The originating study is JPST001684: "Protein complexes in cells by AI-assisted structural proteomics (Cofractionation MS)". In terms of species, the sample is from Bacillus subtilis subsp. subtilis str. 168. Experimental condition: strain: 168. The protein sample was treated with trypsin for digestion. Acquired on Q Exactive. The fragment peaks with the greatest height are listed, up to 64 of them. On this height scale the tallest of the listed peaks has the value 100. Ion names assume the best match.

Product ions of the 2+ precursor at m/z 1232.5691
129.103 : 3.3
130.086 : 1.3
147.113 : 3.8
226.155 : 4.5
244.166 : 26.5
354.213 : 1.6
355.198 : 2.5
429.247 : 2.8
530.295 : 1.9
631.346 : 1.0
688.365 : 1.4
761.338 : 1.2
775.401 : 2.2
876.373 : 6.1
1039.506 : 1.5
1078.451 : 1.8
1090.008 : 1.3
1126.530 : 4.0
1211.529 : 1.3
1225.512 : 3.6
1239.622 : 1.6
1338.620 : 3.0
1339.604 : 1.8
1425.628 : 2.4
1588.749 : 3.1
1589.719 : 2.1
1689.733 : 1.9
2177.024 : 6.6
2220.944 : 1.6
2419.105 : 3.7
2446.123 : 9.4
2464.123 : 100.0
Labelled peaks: y1 +K (147.11), y2 +P (244.17), y4 +GQ (429.25), y5 +T (530.30), y6 +T (631.35), y7 +G (688.37), y8 +S (775.40), y10 +YT (1039.51), y11 +S (1126.53), y12 +L (1239.62), y15 +MAF (1588.75), y20 (2177.02), b7 (761.34), b8 +D (876.37), b10 +MA (1078.45), b11 +F (1225.51), b12 +L (1338.62), b13 +S (1425.63), b15 +YT (1689.73), b21 (2220.94), y1-18 (129.10), y1-17 (130.09), y2-18 (226.16), y3-18 (354.21), y3-17 (355.20), parent (2464.12)
Candidate sequences:
* TADTTRDDMAFLSYTSGTTGQPK, 0.99
Chemical formula: C103H162N28O40S
Monoisotopic mass: 2463.1224 Da
Cleavages seen: 14 of 22
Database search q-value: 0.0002
Protein match: Uncharacterized acyl--CoA ligase YtcI (ytcI, C0SPB0)
Location: 164-186